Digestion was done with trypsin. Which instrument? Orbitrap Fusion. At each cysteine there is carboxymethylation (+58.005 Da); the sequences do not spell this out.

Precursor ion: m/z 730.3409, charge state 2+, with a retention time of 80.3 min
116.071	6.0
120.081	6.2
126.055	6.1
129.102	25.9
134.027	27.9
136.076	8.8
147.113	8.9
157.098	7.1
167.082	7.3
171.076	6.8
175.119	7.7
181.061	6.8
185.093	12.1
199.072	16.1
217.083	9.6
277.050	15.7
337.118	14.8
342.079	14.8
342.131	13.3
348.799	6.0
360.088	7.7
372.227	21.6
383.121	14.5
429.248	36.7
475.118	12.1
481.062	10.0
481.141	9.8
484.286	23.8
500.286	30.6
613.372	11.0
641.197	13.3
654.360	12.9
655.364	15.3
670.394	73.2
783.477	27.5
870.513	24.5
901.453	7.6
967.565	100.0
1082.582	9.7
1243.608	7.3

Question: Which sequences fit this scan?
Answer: ESCDPSLGLAGPGAK (prob. 99%)

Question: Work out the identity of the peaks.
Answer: 147.113 = y_1 | 372.227 = y_4 | 429.248 = y_5 | 500.286 = y_6 | 613.372 = y_7 | 670.394 = y_8 | 783.477 = y_9 | 870.513 = y_10 | 967.565 = y_11 | 484.286 = y_11(2+) | 1082.582 = y_12 | 1243.608 = y_13 | 217.083 = b_2 | 129.102 = y_1-18 | 199.072 = b_2-18 | 360.088 = b_3-18 | 475.118 = b_4-18 | 157.098 = internal-PS-28 | 167.082 = internal-PS-18 | 185.093 = internal-PS | 277.050 = internal-CD

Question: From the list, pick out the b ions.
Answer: b2.

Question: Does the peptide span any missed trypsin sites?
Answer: There are none.